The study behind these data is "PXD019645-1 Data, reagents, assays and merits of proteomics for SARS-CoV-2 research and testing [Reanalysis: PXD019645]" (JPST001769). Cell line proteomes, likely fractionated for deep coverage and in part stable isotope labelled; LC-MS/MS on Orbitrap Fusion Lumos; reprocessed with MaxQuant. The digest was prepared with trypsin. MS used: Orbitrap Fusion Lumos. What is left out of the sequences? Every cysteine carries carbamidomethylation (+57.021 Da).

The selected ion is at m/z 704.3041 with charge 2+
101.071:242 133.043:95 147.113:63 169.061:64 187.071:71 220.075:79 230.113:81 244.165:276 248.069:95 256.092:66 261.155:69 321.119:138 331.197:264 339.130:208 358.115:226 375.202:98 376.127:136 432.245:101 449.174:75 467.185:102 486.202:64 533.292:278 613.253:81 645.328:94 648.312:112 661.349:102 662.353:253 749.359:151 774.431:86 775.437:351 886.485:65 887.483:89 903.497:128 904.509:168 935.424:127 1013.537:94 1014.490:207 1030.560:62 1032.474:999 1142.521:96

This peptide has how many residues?
13 residues.

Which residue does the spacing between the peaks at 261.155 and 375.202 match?
A difference of 114.047 is observed; it matches asparagine (N), residue mass 114.043.

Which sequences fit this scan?
CSQPGETCLNGGK
How sure: 99%

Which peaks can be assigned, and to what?
101.071 immonium Q; 133.043 a1; 147.113 y1; 220.075 a2; 248.069 b2; 261.155 y3; 358.115 b3-18; 375.202 y4; 376.127 b3; 648.312 y6; 749.359 y7; 935.424 y9; 1032.474 y10; 1142.521 y11-18

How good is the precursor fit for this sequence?
By calculation the m/z is 704.3032, which means an error of +1.3 ppm.

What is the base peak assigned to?
The peak at m/z 1032.474 is the ion y10, which here means the last 10 residues (PGETCLNGGK), charge 1+.

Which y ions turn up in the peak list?
y1, y3, y4, y6, y7, y9 and y10.

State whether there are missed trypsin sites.
No site was missed.